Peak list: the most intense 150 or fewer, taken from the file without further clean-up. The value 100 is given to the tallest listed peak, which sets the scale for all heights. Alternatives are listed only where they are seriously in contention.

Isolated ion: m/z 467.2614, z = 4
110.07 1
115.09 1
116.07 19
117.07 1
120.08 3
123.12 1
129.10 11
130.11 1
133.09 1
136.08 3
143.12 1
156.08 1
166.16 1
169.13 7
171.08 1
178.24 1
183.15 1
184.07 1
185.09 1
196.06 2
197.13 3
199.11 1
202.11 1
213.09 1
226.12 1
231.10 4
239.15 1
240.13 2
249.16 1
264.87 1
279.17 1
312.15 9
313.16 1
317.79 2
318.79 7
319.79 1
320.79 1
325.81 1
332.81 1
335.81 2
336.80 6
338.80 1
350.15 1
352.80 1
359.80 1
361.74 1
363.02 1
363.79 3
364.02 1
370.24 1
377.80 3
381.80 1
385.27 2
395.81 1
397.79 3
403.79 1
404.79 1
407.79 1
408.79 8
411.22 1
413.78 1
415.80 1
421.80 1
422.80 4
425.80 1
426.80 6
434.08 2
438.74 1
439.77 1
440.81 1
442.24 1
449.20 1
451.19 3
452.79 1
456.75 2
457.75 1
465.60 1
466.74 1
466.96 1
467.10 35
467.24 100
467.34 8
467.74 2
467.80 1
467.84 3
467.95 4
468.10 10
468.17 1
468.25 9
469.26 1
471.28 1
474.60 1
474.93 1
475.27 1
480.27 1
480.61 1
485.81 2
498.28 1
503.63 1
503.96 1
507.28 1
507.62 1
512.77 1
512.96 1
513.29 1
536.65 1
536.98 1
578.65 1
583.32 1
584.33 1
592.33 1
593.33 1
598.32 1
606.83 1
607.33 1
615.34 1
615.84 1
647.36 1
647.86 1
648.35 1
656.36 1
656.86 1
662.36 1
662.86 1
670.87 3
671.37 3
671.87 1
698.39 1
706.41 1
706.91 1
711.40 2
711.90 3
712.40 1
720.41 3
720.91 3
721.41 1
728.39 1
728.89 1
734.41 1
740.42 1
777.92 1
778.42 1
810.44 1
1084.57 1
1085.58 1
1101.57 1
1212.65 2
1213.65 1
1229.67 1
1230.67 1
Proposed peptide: KQIWRIEGSNKVPVDP (high, 99%)
Modifications: none
Calculated monoisotopic mass: 1865.0159 Da
Bonds covered: 7 of 15
Taxon: Homo sapiens
Residues the ladder does not order: K1-I3, W4-N10
Peaks accounted for:
116.07: y1 +P
231.10: y2 +D
370.24: b3 +KQI
1212.65: b10
606.83: b10^2
670.87: b11^2 +K
720.41: b12^2 +V
480.61: b12^3
512.96: b13^3 +P
584.33: b15^3 +VD
213.09: y2-H2O
312.15: y3-H2O
239.15: b2-H2O
240.13: b2-NH3
120.08: b2-H2O^2
469.26: b7-NH3^2
598.32: b10-NH3^2
662.36: b11-NH3^2
711.40: b12-H2O^2
711.90: b12-NH3^2
411.22: int VPVD
117.07: y1 isotope
313.16: y3-H2O isotope
513.29: b13^3 isotope
607.33: b10^2 isotope
662.86: b11-NH3^2 isotope
671.37: b11^2 isotope
671.87: b11^2 2nd isotope
712.40: b12-NH3^2 isotope
720.91: b12^2 isotope
721.41: b12^2 2nd isotope
1213.65: b10 isotope

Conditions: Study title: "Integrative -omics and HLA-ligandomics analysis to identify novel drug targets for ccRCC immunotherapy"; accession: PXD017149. The sample is from Homo sapiens. The sample: material: tumor tissue; clinical group: clear cell renal cell carcinoma; extract: HLA class II peptides (Tü39 and L243 immunoprecipitation). No protease step here; the peptides were measured undigested. Instrument used: LTQ Orbitrap. Fragmentation used: HCD.